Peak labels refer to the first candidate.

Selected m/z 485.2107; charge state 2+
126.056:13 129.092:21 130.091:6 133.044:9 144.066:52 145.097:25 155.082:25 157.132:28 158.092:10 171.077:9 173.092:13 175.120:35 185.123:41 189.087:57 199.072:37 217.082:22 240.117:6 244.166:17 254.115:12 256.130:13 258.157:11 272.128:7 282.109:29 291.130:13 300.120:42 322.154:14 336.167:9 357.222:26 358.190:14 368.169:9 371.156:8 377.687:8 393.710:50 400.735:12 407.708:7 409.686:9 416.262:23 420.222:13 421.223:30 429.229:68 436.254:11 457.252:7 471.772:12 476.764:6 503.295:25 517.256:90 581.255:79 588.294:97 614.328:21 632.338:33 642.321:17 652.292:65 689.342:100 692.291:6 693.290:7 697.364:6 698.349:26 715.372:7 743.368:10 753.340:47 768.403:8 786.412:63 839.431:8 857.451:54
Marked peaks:
y1+ +R 175.120
y2+ +M[Oxidation] 322.154
y3+ +V 421.223
y4+ +C[Carbamidomethyl] 581.255
y4++ 291.130
y5+ +A 652.292
y6+ +T 753.340
b2+ +DT 217.082
y1-NH3+ 158.092
y2-CH4SO+ 258.157
y3-CH4SO+ 357.222
y4-CH4SO+ 517.256
y5-CH4SO+ 588.294
y6-CH4SO+ 689.342
y6-H2O++ 368.169
b2-H2O+ 199.072
b3-H2O+ 300.120
b4-H2O+ 371.156
a2+ 189.087
imm. C(cam) 133.044
Plausible peptides:
- DTTAC[Carbamidomethyl]VM[Oxidation]R	firm
Mods: carbamidomethylation on C5 and oxidation on M7 | Precursor error: +1.3 ppm | Share of listed intensity explained: 48% | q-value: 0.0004 | Protein's organism: Brucella abortus | Residues the ladder does not order: D1-T2

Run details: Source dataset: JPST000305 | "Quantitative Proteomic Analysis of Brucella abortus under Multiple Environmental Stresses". The sample originates from Brucella abortus. Cells were washed, sonicated in lysis buffer, then proteins were reduced, alkylated and trypsin-digested in solution. Nano-LC C18, 195 min gradient, Q Exactive HF, data-dependent top-15 HCD, label-free quantification with Proteome Discoverer/SEQUEST. Recorded for this sample: strain: 104-M; material: cells. Cleaved with trypsin.